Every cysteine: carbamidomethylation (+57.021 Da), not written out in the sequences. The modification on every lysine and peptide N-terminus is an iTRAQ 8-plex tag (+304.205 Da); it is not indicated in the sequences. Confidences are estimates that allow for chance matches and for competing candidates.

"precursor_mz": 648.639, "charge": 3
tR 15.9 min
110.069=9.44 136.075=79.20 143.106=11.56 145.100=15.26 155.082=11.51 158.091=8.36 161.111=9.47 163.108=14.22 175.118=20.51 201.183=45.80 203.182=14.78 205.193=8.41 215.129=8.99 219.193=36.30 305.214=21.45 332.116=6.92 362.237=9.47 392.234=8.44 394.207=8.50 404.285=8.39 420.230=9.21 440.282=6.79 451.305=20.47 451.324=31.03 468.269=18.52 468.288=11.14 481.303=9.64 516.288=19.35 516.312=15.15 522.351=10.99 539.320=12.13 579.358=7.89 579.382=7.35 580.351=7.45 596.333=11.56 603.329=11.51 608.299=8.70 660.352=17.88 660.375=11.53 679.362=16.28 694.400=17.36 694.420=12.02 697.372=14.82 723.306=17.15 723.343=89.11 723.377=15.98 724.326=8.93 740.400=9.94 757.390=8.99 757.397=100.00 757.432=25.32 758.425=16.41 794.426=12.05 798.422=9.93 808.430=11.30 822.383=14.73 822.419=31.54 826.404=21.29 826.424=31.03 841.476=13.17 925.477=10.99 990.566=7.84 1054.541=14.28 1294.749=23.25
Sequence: SSEDVYSDPGSPMLR (prob. 99%)
Modifications: only the fixed ones
Chemical formula: C75[13C]7H130N21[15N]O30S
Monoisotopic mass: 1942.9249 Da
Share of listed intensity explained: 33%
Backbone bonds with an ion: 7 of 14
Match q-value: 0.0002
Source protein: Probable glutamyl endopeptidase, chloroplastic (Ahy_A06g027117, A0A445CMP0)
Organism: Arachis hypogaea
Neutral mass: 1942.895 Da
Order taken from the database: S1-D4, Y6-D8, P12-L14
Peak annotations: 136.075 Imm-Y | 158.091 y1-NH3 | 175.118 y1 | 516.288 y4 | 603.329 y5 | 660.352 y6 | 723.343 b4 | 724.326 y13-H2O²⁺ | 757.397 y7 | 822.419 b5

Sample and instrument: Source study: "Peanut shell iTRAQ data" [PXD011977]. Sample species: Arachis hypogaea. The sample: run type: fraction series; material: shell; extract: high-pH reversed-phase peptide fraction; itraq channels: mixed treatment conditions. The proteins were cleaved with trypsin. MS instrument: TripleTOF 5600.